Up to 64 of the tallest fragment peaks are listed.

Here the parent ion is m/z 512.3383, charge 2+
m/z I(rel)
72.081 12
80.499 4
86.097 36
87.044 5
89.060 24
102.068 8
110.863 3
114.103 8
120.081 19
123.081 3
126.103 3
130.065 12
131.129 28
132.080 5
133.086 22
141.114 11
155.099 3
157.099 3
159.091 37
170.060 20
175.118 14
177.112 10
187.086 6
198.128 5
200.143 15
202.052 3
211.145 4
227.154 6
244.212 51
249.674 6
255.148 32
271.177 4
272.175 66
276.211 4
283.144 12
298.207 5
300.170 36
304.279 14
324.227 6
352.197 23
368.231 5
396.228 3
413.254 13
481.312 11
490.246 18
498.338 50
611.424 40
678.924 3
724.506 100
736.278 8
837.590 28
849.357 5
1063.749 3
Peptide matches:
1. WLLLPLLR (near certain)
Mods: none | Error: -2.0 ppm | Intensity explained: 51% | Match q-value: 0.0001 | Protein: Phosphoglycerate mutase family protein (TGGT1_276210, S7UNF6) | Species: Toxoplasma gondii | Measured neutral mass: 1022.662 Da | Residues whose order the peaks leave open: P5-L7
Peaks accounted for:
86.097  imm. L/I
159.091  imm. W
175.118  y1
211.145  internal LP
249.674  y4^2
271.177  y2-NH3
272.175  a2
300.170  b2
324.227  internal LLP
413.254  b3
481.312  y4-NH3
498.338  y4
611.424  y5
724.506  y6
837.590  y7

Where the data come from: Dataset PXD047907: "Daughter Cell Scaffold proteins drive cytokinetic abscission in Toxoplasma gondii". The material is from Toxoplasma gondii GT1. The study characterises Daughter Cell Scaffold proteins (DCS1, DCS2, PP2A-B2/DCS3) needed for cytokinetic abscission in Toxoplasma gondii tachyzoites. HA-tagged auxin-degradable strains and the parental Tir1 strain were used in anti-HA co-immunoprecipitations, with input and bound fractions analysed by mass spectrometry to find interacting partners. Peptides were generated by digestion with trypsin. MS used: Q Exactive.